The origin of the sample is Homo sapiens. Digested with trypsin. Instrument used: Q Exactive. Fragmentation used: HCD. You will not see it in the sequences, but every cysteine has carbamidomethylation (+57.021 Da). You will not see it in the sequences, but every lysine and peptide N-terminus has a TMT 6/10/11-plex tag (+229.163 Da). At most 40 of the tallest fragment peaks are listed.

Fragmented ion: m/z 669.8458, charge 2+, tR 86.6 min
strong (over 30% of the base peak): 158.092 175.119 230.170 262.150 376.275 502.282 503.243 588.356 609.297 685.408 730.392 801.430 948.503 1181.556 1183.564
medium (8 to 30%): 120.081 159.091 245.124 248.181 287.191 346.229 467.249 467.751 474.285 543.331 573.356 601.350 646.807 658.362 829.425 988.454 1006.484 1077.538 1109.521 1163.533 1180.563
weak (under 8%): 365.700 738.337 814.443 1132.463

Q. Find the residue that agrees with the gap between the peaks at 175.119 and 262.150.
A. With a residue mass of 87.032, serine (S) matches the gap of 87.031.

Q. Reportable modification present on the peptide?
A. No, there is none to report.

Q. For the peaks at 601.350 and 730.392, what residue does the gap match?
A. For a gap of 129.042, the match is glutamate (E), with residue mass 129.043.

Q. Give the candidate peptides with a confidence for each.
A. GSQVEAFESR, probability 99%

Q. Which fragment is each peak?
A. y1 (175.119), y2 (262.150), y5 (609.297), y6 (738.337), b1 (287.191), b3 (502.282), b4 (601.350), b5 (730.392), b6 (801.430), b7 (948.503), b8 (1077.538), y1-NH3 (158.092), y2-NH3 (245.124), a2 (346.229), a3 (474.285), a4 (573.356), imm. F (120.081), whole tag (230.170)

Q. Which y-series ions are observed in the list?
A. y1, y2, y5 and y6.

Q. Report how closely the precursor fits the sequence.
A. Error -0.6 ppm vs. calculated m/z 669.8462.